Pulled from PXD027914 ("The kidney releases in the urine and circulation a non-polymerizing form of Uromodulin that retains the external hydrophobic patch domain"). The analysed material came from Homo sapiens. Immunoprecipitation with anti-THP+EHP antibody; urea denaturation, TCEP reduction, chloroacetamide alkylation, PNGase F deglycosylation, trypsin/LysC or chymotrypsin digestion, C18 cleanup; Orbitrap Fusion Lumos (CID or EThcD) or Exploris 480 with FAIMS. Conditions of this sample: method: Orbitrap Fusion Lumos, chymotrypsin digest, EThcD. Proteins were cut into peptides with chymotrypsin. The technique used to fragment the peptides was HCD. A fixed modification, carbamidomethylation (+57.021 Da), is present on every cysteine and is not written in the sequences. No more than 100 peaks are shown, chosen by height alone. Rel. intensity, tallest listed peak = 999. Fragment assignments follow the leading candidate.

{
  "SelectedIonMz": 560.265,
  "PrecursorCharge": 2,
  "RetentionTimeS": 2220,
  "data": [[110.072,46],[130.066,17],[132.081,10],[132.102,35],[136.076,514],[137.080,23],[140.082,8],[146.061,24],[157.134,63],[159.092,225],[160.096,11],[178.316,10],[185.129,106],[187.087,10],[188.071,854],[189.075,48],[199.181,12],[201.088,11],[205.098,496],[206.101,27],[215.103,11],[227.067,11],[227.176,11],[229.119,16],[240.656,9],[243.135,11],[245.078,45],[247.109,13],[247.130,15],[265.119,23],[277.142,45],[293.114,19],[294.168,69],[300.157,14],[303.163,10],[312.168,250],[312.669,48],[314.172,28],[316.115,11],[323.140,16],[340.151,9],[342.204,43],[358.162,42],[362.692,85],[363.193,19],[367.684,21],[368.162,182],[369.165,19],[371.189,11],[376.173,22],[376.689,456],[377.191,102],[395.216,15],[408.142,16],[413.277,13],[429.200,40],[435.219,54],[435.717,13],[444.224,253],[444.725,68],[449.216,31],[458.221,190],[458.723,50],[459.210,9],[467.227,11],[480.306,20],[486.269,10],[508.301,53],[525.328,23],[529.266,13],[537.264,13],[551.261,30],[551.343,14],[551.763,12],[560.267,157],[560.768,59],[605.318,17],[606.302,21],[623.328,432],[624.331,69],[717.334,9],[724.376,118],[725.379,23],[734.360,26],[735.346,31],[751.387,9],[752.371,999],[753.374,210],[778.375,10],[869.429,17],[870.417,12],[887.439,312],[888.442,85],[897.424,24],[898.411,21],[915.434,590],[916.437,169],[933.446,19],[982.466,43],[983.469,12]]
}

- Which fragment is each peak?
  205.098 -> y(1), 368.162 -> y(2), 982.466 -> y(7), 294.168 -> b(2), 395.216 -> b(3), 508.301 -> b(4), 623.328 -> b(5), 312.168 -> b(5)++, 752.371 -> b(6), 376.689 -> b(6)++, 915.434 -> b(7), 458.221 -> b(7)++, 187.087 -> y(1)-H2O, 277.142 -> b(2)-NH3, 605.318 -> b(5)-H2O, 606.302 -> b(5)-NH3, 303.163 -> b(5)-H2O++, 734.360 -> b(6)-H2O, 735.346 -> b(6)-NH3, 367.684 -> b(6)-H2O++, 897.424 -> b(7)-H2O, 898.411 -> b(7)-NH3, 449.216 -> b(7)-H2O++, 480.306 -> a(4), 724.376 -> a(6), 887.439 -> a(7), 551.261 -> precursor-H2O++, 560.267 -> precursor++, 227.067 -> internal-DE-H2O, 229.119 -> internal-LD, 245.078 -> internal-DE, 265.119 -> internal-EY-CO, 293.114 -> internal-EY, 340.151 -> internal-LDE-H2O, 358.162 -> internal-LDE, 408.142 -> internal-DEY, 459.210 -> internal-TLDE, 486.269 -> internal-RTLD, 110.072 -> imm. H, 136.076 -> imm. Y, 159.092 -> imm. W, 137.080 -> imm. Y M+1, 160.096 -> imm. W M+1, 206.101 -> y(1) M+1, 312.669 -> b(5)++ M+1, 369.165 -> y(2) M+1, 377.191 -> b(6)++ M+1, 458.723 -> b(7)++ M+1, 551.763 -> precursor-H2O++ M+1, 560.768 -> precursor++ M+1, 624.331 -> b(5) M+1, 725.379 -> a(6) M+1, 753.374 -> b(6) M+1, 888.442 -> a(7) M+1, 916.437 -> b(7) M+1, 983.469 -> y(7) M+1

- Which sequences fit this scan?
  HRTLDEYW - firm, 99%

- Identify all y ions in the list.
  y1, y2 and y7.

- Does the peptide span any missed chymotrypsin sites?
  Uncut after L4 and Y7; total 2.